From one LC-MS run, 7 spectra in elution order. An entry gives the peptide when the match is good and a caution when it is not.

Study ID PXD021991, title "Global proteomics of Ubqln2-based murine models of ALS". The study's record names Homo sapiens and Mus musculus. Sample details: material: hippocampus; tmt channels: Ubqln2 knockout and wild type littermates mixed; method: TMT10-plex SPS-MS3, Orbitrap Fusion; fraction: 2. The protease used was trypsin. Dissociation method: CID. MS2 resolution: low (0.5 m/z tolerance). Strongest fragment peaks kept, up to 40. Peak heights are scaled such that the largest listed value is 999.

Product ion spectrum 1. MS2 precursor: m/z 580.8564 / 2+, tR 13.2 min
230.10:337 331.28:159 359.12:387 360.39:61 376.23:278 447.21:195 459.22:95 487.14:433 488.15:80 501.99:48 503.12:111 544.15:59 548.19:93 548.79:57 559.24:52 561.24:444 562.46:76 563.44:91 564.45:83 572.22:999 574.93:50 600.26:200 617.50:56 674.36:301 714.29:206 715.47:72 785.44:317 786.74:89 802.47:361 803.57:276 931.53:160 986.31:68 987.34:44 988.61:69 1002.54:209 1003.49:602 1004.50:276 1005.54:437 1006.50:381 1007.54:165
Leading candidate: [TMT6plex]-EGAGVAAK[TMT6plex] [fairly high]
Modified residues: a TMT 6/10/11-plex tag on the N-terminus and a TMT 6/10/11-plex tag on K8; Calculated mass: 1159.6967 Da; Precursor mass error: +1.4 ppm; Matched intensity: 38%; Cleavages seen: 5 of 7
Annotation:
| m/z | ion |
|---|---|
| 331.28 | a1 |
| 359.12 | b1 |
| 376.23 | y1 |
| 447.21 | y2 |
| 459.22 | a3 |
| 487.14 | b3 |
| 488.15 | b3 M+1 |
| 544.15 | b4 |
| 600.26 | y4-NH3 |
| 617.50 | y4 |
| 674.36 | y5 |
| 714.29 | b6 |
| 715.47 | b6 M+1 |
| 785.44 | b7 |
| 802.47 | y7 |

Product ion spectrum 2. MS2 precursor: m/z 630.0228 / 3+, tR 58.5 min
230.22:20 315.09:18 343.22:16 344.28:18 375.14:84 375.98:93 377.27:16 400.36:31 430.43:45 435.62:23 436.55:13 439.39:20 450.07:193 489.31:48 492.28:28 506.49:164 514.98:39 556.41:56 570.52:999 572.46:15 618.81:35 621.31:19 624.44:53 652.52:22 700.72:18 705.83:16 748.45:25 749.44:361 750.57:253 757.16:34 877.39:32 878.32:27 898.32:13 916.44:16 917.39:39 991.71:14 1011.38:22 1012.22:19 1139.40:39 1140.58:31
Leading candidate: [TMT6plex]-THC[Carbamidomethyl]GNVLQPYLK[TMT6plex] [high]
Modified residues: a TMT 6/10/11-plex tag on the N-terminus, carbamidomethylation on C3 and a TMT 6/10/11-plex tag on K12; Calculated mass: 1887.0442 Da; Precursor mass error: +1.2 ppm; Matched intensity: 73%; Cleavages seen: 7 of 11
Annotation:
| m/z | ion |
|---|---|
| 375.14 | y4²⁺ |
| 375.98 | y1 |
| 400.36 | b5²⁺ |
| 450.07 | b2-H2O or b6²⁺ |
| 489.31 | y2 |
| 506.49 | b7²⁺ |
| 570.52 | b8²⁺ |
| 618.81 | b9²⁺ |
| 652.52 | y3 |
| 749.44 | y4 |
| 757.16 | b11²⁺ |
| 877.39 | y5 |
| 898.32 | b6 |
| 1011.38 | b7 |
| 1139.40 | b8 |
| 1140.58 | b8 M+1 |

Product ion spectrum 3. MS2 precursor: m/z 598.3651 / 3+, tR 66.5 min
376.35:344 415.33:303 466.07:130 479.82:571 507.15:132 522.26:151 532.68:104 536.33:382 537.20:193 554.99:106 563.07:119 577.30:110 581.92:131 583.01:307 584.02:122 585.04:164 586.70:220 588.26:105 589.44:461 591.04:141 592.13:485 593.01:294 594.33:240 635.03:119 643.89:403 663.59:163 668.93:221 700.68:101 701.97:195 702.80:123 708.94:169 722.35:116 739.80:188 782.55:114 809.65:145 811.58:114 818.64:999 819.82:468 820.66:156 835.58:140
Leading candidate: [TMT6plex]-K[TMT6plex]LEELQSMK[TMT6plex] [high]
Modified residues: a TMT 6/10/11-plex tag on the N-terminus, a TMT 6/10/11-plex tag on K1 and a TMT 6/10/11-plex tag on K9; Calculated mass: 1792.0737 Da; Precursor mass error: -0.1 ppm; Matched intensity: 29%; Cleavages seen: 6 of 8
Annotation:
| m/z | ion |
|---|---|
| 376.35 | y1 |
| 415.33 | b3²⁺ |
| 479.82 | b4²⁺ |
| 536.33 | b5²⁺ |
| 594.33 | y3 |
| 643.89 | b7²⁺ |
| 700.68 | b2 or b8-H2O²⁺ |
| 722.35 | y4 |
| 811.58 | b3-H2O |
| 835.58 | y5 |

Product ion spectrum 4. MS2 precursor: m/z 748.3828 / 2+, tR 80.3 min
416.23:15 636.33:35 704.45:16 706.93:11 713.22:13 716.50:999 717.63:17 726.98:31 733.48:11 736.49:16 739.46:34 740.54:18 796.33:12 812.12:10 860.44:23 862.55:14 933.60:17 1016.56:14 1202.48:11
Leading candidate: [TMT6plex]-WM[Oxidation]APESINFR [low]; or [TMT6plex]-WMSPESINFR [very low]
The fragments do not clearly separate these candidates.
Annotation (best match):
| m/z | ion |
|---|---|
| 416.23 | b1 |
| 636.33 | y5 |
| 739.46 | precursor-H2O²⁺ |
| 860.44 | b5 |

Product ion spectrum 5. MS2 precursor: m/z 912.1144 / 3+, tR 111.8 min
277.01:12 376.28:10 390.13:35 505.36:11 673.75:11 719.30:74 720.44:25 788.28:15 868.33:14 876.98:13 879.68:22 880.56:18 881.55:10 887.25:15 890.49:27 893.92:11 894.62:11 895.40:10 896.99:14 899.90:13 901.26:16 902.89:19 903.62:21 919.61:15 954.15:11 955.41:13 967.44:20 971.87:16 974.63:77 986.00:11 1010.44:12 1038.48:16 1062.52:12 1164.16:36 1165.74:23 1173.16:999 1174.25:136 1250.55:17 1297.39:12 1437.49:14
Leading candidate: [Acetyl]-AYIPDGGAPTAGAIPLGSQC[Carbamidomethyl]C[Carbamidomethyl]VC[Carbamidomethyl]K[TMT6plex] [fairly high]
Modified residues: acetylation on the N-terminus, carbamidomethylation on C20, carbamidomethylation on C21, carbamidomethylation on C23 and a TMT 6/10/11-plex tag on K24; Calculated mass: 2733.3127 Da; Precursor mass error: +3.2 ppm; Matched intensity: 68%; Cleavages seen: 4 of 23
Annotation:
| m/z | ion |
|---|---|
| 390.13 | b3 |
| 719.30 | y10²⁺ |
| 890.49 | b19²⁺ |
| 967.44 | b10-H2O |
| 974.63 | y16²⁺ |
| 1164.16 | y21-H2O²⁺ |
| 1173.16 | y21²⁺ |

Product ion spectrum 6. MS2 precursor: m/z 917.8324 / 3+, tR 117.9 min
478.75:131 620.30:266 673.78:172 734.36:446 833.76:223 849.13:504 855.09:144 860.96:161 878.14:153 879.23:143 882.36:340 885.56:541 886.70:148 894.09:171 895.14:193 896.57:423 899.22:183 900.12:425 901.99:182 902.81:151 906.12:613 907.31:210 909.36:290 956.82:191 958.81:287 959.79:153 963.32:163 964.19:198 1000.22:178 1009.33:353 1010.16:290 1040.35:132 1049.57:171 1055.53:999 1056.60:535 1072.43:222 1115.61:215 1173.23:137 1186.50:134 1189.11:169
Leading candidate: [TMT6plex]-ALAETGIAVPSYYNPAAVNPM[Oxidation]K[TMT6plex] [fairly high]
Modified residues: a TMT 6/10/11-plex tag on the N-terminus, oxidation on M21 and a TMT 6/10/11-plex tag on K22; Calculated mass: 2750.4719 Da; Precursor mass error: +1.3 ppm; Matched intensity: 40%; Cleavages seen: 7 of 21
Annotation:
| m/z | ion |
|---|---|
| 620.30 | y3 |
| 734.36 | y4 |
| 849.13 | y13²⁺ |
| 885.56 | b7 |
| 886.70 | b7 M+1 |
| 1009.33 | b18²⁺ |
| 1055.53 | b9 |
| 1056.60 | b9 M+1 |
| 1072.43 | y8 |
| 1186.50 | y9 |
| 1189.11 | b21²⁺ |

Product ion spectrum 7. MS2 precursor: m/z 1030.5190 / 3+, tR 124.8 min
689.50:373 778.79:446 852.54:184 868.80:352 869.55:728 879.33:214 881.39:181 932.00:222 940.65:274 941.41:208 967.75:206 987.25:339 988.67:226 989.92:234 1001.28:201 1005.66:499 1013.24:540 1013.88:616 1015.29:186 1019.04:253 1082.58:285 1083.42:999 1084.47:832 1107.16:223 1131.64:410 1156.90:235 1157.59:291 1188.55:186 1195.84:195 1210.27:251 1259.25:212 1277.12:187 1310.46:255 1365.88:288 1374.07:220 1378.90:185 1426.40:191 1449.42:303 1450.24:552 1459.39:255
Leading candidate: [TMT6plex]-VLEPLDADPETQQAAAQGFTGC[Carbamidomethyl]LSSVR [low]
Annotation:
| m/z | ion |
|---|---|
| 868.80 | b14²⁺ |
| 879.33 | y8 |
| 967.75 | b7 |
| 1082.58 | b8 |
| 1083.42 | y10 |
| 1084.47 | y10 M+1 |
| 1156.90 | b20²⁺ |
| 1449.42 | b26-H2O²⁺ |